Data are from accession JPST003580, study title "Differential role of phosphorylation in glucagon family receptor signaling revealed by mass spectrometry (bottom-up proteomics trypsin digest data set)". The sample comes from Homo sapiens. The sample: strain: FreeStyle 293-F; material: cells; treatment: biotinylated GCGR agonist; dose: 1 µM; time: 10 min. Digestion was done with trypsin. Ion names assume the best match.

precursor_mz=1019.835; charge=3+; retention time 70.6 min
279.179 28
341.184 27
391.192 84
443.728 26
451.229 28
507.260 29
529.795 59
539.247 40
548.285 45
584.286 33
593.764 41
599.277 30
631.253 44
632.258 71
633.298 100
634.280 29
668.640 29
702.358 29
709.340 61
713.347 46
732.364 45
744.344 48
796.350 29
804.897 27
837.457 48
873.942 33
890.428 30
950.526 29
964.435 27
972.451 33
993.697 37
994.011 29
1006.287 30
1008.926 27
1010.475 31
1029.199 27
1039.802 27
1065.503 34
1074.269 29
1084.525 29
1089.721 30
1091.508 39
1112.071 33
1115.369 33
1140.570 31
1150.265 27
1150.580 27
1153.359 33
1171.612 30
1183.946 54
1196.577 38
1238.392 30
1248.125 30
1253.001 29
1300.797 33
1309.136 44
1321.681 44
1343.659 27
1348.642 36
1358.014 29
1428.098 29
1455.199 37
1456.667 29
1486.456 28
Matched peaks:
  1171.612 b11
  702.358 y6-NH3
Match: [+57.0215]-QLILASQSSDADAVFSAMDLAFAIDLC[+57.0215]K
P(correct): 0.35
Not ruled out: VVPTPGDKVESGQISNGYSAVPSPGAGDDTR (prob. 0.15)